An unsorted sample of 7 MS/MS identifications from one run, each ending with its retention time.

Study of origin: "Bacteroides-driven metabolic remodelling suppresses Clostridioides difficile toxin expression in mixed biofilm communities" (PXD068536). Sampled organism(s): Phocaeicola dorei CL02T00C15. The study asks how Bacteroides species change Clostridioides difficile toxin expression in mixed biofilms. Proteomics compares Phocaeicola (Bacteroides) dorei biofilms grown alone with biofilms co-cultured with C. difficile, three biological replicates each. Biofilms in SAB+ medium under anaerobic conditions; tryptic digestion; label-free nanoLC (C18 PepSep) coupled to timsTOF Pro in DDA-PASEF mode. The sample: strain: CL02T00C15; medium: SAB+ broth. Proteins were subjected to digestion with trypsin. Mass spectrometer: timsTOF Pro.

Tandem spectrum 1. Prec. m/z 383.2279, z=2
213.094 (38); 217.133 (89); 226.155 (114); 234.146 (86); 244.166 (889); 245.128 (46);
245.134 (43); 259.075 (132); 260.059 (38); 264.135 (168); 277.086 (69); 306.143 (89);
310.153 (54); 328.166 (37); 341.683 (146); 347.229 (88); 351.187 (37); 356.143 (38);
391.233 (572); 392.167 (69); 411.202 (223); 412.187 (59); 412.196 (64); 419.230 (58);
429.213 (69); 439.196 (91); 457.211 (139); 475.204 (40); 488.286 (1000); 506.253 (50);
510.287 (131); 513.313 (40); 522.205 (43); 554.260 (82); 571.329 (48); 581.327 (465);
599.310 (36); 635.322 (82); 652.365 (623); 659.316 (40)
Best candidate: LAAYISK
Chance of being right: 99%
Peak labels: y2 at 234.146, AAY internal at 306.143, y3 at 347.229, a4 at 391.233, b4 at 419.230, y4 at 510.287, y5 at 581.327, y6 at 652.365
Recorded at 26.8 min

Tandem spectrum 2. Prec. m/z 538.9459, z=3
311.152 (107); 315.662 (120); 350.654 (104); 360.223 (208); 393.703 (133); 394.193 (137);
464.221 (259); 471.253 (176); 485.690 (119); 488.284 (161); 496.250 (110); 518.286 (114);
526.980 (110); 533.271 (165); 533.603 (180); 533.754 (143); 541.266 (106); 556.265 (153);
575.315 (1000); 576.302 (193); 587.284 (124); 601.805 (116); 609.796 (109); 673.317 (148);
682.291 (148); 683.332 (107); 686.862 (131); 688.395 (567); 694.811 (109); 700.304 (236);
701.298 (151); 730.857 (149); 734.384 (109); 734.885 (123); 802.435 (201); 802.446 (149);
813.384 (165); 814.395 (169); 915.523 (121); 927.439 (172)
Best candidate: FAEHSQLNLSQVNK
Chance of being right: 99%
Peak labels: b6^2 at 350.654, y3 at 360.223, b8^2 at 464.221, y4-17 at 471.253, y4 at 488.284, p-17^3 at 533.271, p-17^3 iso1 at 533.603, y5 at 575.315, b6-18 at 682.291, y6 at 688.395, b6 at 700.304, y13^2 at 734.384, y13^2 iso1 at 734.885, y7 at 802.446, b7 at 813.384, b7 iso1 at 814.395, y8 at 915.523, b8 at 927.439
Recorded at 31.5 min

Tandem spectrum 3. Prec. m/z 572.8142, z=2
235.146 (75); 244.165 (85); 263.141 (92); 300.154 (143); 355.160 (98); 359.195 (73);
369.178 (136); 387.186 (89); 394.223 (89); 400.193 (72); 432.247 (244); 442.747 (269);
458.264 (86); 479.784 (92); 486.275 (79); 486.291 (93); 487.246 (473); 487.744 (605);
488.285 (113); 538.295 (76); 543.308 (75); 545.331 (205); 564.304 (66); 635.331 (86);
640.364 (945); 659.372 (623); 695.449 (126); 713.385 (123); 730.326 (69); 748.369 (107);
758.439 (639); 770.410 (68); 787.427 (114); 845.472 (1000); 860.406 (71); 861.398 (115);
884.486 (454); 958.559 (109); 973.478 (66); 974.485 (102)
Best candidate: ADLSVNIGDLK
Chance of being right: 99%
Peak labels: b3 at 300.154, a4 at 359.195, b4-18 at 369.178, b4 at 387.186, y4 at 432.247, y9^2 at 479.784, y5 at 545.331, p-17^2 at 564.304, y6 at 659.372, b7 at 713.385, y7 at 758.439, b8 at 770.410, y8 at 845.472, y9 at 958.559
Recorded at 42.4 min

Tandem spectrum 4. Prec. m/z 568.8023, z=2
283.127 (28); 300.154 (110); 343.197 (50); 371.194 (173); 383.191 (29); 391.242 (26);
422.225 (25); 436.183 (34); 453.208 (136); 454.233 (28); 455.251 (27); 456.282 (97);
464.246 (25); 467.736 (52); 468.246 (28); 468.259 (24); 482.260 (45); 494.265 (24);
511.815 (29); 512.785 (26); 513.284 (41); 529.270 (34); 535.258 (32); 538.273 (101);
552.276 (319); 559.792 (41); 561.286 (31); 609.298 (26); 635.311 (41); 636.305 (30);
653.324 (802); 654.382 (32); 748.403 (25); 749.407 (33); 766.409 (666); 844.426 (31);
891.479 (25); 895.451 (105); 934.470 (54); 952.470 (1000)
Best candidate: ALGELTVYDR
Chance of being right: 99%
Peak labels: LGE internal at 300.154, a4 at 343.197, b4 at 371.194, y3-17 at 436.183, y3 at 453.208, y8-18^2 at 467.736, y4 at 552.276, p-18^2 at 559.792, y5-18 at 635.311, y5 at 653.324, y6-18 at 748.403, y6 at 766.409, y7 at 895.451, y8-18 at 934.470, y8 at 952.470
Recorded at 38.1 min

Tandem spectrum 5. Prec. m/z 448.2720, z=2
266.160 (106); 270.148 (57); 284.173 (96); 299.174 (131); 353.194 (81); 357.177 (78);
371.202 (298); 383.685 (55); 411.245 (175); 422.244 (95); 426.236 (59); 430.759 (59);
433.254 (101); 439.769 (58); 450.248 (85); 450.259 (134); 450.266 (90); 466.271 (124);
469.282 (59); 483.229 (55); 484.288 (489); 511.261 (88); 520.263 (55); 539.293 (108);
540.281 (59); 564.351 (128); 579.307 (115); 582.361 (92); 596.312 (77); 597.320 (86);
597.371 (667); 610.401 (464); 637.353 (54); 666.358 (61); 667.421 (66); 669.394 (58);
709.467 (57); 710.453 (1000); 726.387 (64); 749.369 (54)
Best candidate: GQLILSHK
Chance of being right: 99%
Peak labels: y2-18 at 266.160, y2 at 284.173, b3 at 299.174, y3-18 at 353.194, y3 at 371.202, y7-17^2 at 411.245, y4-18 at 466.271, y4 at 484.288, y5 at 597.371, y6 at 710.453
Recorded at 24.5 min

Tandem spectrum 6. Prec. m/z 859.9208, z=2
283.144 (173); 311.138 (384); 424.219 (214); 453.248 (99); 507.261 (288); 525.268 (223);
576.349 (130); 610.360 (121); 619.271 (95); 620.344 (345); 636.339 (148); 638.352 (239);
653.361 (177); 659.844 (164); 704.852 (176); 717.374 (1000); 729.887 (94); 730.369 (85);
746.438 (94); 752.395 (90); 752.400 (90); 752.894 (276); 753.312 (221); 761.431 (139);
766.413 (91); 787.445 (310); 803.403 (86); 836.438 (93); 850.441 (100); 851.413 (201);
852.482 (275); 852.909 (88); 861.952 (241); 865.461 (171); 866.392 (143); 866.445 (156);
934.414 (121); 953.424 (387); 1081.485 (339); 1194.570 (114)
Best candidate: FYITIQSLDSDGMTK
Chance of being right: 99%
Peak labels: a2 at 283.144, b2 at 311.138, b3 at 424.219, b4-18 at 507.261, b4 at 525.268, a5 at 610.360, b5-18 at 620.344, b5 at 638.352, y13^2 at 704.852, y7 at 753.312, b6 at 766.413, p-17^2 at 851.413, y8 at 866.392, y9 at 953.424, y10 at 1081.485, y11 at 1194.570
Recorded at 49.4 min

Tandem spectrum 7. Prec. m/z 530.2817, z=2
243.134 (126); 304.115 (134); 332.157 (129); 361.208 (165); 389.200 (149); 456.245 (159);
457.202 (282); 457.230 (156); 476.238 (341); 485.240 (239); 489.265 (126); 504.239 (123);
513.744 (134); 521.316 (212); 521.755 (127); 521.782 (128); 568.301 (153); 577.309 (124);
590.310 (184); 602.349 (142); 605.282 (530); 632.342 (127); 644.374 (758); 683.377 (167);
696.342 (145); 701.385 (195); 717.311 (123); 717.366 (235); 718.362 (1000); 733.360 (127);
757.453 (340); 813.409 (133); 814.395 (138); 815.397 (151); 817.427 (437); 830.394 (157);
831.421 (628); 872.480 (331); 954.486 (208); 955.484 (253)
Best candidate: ELVIEDVDK
Chance of being right: 99%
Peak labels: b2 at 243.134, y3 at 361.208, VIED internal at 457.230, y4 at 476.238, y5 at 605.282, y6 at 718.362, y7 at 817.427
Recorded at 36.3 min